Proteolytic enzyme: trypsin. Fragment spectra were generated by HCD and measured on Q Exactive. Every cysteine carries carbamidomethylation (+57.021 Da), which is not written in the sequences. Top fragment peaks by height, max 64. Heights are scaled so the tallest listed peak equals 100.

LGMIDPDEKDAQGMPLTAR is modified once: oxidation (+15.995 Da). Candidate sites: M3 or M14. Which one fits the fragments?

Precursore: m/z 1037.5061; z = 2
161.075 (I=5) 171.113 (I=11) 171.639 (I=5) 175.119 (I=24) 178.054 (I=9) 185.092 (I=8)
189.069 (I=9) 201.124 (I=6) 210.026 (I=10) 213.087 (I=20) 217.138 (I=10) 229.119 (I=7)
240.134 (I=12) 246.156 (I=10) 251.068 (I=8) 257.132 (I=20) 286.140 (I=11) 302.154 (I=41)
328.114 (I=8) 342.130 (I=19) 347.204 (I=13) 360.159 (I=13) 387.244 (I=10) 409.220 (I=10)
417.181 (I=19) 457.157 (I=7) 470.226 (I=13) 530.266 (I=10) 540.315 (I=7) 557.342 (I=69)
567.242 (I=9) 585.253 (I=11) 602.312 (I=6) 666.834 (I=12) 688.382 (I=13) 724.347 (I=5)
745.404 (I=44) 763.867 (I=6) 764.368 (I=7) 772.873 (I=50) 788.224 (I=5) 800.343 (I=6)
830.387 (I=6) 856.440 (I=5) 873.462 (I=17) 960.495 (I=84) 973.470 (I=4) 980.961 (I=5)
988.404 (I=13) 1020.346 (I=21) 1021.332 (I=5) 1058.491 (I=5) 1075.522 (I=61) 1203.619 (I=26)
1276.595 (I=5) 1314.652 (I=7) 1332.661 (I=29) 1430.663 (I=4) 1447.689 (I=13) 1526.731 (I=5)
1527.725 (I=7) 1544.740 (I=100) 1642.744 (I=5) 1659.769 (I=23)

Placement on M14 fits y9 at 960.495, y10 at 1075.522 and y14 at 1544.740; placement on M3 does not. The modified site is M14, giving LGMIDPDEKDAQGM(+15.99)PLTAR.

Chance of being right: 0.99
Assignments:
y1 175.119
y2 246.156
y3 347.204
y5 557.342
y9 960.495
y10 1075.522
y11 1203.619
y11++ 602.312
y12 1332.661
y12++ 666.834
y13 1447.689
y13++ 724.347
y14 1544.740
y14++ 772.873
y15 1659.769
y15++ 830.387
y18++ 980.961
b2 171.113
b3 302.154
b5 530.266
y5-NH3 540.315
y10-NH3 1058.491
y12-H2O 1314.652
y13-NH3 1430.663
y14-H2O 1526.731
y14-NH3 1527.725
y14-H2O++ 763.867
y14-NH3++ 764.368
y15-NH3 1642.744
internal GM-CO 161.075
internal DP-CO 185.092
internal GM 189.069
internal ID-CO 201.124
internal DP 213.087
internal ID 229.119
internal DPD 328.114
internal PDE 342.130
internal MID 360.159
internal GMID 417.181
internal DPDE 457.157
internal PDEK 470.226
internal PDEKD 585.253